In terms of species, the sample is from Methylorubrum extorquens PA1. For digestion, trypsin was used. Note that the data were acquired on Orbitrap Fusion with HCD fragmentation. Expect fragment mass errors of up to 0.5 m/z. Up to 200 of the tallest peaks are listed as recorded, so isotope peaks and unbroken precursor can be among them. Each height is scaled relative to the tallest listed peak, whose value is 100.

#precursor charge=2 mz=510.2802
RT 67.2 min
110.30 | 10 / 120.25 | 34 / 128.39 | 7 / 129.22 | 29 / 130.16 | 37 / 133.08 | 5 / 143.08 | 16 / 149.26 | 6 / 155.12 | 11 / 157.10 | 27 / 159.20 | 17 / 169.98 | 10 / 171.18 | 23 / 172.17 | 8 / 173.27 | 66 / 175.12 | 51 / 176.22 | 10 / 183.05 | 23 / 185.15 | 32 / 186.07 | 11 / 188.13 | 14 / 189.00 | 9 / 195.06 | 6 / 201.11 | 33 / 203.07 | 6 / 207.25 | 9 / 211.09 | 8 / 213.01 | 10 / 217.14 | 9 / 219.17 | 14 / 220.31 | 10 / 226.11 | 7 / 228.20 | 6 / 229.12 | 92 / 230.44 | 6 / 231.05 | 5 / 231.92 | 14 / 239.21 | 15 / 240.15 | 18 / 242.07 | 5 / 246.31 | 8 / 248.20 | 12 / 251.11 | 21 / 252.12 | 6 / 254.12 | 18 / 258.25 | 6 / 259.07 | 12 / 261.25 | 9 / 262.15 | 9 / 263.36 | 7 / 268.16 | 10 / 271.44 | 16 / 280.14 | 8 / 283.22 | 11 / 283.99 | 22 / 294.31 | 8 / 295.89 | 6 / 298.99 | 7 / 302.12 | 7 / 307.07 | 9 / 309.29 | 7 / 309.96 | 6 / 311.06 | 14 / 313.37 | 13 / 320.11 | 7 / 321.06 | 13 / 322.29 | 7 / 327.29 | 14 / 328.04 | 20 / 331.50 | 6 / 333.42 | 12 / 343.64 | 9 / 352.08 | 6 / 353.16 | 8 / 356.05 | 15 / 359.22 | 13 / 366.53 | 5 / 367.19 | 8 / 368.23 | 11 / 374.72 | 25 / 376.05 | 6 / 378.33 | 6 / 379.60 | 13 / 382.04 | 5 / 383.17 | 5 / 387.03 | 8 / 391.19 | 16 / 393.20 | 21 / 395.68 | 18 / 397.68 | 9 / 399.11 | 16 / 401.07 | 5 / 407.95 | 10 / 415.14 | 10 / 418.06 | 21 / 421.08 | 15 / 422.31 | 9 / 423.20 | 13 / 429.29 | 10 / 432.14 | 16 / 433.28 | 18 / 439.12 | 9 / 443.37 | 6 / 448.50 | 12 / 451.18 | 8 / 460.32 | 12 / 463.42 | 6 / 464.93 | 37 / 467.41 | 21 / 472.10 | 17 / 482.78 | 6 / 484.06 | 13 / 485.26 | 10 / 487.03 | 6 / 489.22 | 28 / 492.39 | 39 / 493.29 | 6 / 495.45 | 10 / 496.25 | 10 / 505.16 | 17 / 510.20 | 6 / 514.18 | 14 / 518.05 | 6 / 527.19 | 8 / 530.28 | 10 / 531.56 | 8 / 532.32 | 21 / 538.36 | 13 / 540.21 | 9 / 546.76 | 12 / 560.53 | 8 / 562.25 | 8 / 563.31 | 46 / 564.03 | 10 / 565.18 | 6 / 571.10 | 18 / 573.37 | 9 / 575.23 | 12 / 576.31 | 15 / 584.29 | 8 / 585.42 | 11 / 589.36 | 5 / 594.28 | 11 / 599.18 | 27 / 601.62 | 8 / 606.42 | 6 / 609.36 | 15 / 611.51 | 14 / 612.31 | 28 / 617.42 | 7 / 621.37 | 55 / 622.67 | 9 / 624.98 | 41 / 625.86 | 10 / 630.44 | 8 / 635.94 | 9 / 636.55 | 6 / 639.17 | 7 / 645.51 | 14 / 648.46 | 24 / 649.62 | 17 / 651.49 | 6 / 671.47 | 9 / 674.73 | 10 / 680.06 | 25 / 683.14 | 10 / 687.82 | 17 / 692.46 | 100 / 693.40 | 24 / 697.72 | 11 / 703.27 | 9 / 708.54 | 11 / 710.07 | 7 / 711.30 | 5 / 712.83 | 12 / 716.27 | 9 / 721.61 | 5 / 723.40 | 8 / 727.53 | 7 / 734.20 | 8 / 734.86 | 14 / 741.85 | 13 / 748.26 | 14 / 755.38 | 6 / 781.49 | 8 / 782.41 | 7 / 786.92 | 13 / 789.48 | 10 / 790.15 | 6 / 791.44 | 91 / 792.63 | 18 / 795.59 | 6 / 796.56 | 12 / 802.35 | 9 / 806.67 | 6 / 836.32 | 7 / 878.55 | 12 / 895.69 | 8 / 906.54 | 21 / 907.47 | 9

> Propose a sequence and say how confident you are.
LDVAEVFAR
Posterior probability: 99%

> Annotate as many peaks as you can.
175.12: y1; 393.20: y3; 492.39: y4; 621.37: y5; 692.46: y6; 791.44: y7; 906.54: y8; 229.12: b2; 157.10: y1-H2O; 228.20: y2-H2O; 211.09: b2-H2O; 609.36: b6-H2O; 201.11: a2; 120.25: immonium F; 493.29: y4 isotope; 693.40: y6 isotope; 792.63: y7 isotope; 907.47: y8 isotope

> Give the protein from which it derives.
Lactate utilization protein (KEC54_14750, A0AAX3W8V4), residues 221 to 229 (shared; other genes: 2).

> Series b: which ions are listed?
b2.